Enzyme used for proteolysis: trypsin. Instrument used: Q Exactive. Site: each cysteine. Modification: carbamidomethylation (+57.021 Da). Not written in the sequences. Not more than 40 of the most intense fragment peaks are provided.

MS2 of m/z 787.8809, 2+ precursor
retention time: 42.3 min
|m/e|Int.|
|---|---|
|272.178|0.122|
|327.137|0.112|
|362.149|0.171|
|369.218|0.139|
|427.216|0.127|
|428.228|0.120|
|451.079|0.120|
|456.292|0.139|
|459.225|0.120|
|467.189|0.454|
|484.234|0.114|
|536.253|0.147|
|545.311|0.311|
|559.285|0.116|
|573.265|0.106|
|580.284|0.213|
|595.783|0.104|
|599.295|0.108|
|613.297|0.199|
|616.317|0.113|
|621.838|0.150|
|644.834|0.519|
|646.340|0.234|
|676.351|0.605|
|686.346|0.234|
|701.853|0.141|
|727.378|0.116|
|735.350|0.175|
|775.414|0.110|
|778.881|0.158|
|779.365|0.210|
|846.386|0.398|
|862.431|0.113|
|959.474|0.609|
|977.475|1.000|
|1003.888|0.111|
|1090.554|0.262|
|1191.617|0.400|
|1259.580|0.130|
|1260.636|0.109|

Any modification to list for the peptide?
Nope.

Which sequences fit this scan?
DGGGPTLDSVMGEALR
Match probability: 99%
Next best: none close

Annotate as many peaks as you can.
b6-18 (467.189) | y5 (545.311) | b7-18 (580.284) | y12^2 (644.834) | y6 (676.351) | y14^2 (701.853) | y7 (775.414) | prec-18^2 (778.881) | prec-17^2 (779.365) | y8 (862.431) | y9-18 (959.474) | y9 (977.475) | y10 (1090.554) | y11 (1191.617)

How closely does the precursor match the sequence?
Against the calculated m/z of 787.8776, the error is +4.2 ppm.

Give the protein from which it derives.
Pseudouridine synthase RsuA/RluA-like domain-containing protein (CHLRE_10g428400v5, A0A2K3D9P1), residues 408 to 423.

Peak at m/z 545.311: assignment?
The peak at m/z 545.311 is y5: the last 5 residues (GEALR), charge 1+.